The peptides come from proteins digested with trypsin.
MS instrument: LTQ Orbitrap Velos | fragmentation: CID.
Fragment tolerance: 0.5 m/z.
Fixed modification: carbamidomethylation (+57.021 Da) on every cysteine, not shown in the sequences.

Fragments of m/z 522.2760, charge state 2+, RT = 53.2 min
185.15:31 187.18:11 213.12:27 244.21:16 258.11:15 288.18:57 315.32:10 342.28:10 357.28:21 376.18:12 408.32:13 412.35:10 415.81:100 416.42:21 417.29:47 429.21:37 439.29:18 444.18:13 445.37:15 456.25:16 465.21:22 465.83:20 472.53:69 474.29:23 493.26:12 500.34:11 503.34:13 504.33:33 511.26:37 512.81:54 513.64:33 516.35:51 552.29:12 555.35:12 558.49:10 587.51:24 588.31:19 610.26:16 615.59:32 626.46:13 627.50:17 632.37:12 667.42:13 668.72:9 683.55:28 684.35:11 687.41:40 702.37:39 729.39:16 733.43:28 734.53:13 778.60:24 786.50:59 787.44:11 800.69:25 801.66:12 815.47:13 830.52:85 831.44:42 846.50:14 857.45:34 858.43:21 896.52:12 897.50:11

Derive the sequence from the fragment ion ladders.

With m/z 522.2760 and charge 2+, the precursor has a neutral mass of 1042.537 Da.

y series, C-terminal residue first, counted from water plus a proton (19.018):
y2 288.18: +269.16 = possibly L/I + R
y3 417.29: +129.11 = E
y4 516.35: +99.06 = V
y5 615.59: +99.24 = V
y6 729.39: +113.80 = N
y7 786.50: +57.11 = G
y8 857.45: +70.95 = A
From: last y ion; to: whole peptide (MH+); difference: 186.09 = possibly W, or A + D, or E + G, or S + V

We read the b series from the N-terminus, starting from a proton (1.007):
b? 187.18: +186.17 = possibly W, or A + D, or E + G, or S + V
b? 258.11: +70.93 = A
b? 429.21: +171.10 = possibly G + N

Result: {186.17}AGNVVE{269.16}, incomplete where a mass is shown.

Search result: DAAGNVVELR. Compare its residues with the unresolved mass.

186.17 Da is DA, whose residues add up to 186.064.
269.16 Da is LR, whose residues add up to 269.185.
Its calculated mass is 1042.541 Da, and the precursor gives 1042.537.

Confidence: near certain, 99%
Assignments: {"b2": 187.18, "b3": 258.11, "y2": 288.18, "y3": 417.29, "b5": 429.21, "b6-NH3": 511.26, "y4": 516.35, "y5": 615.59, "y6": 729.39, "y7": 786.50, "y7 iso1": 787.44, "y8": 857.45, "y8 iso1": 858.43}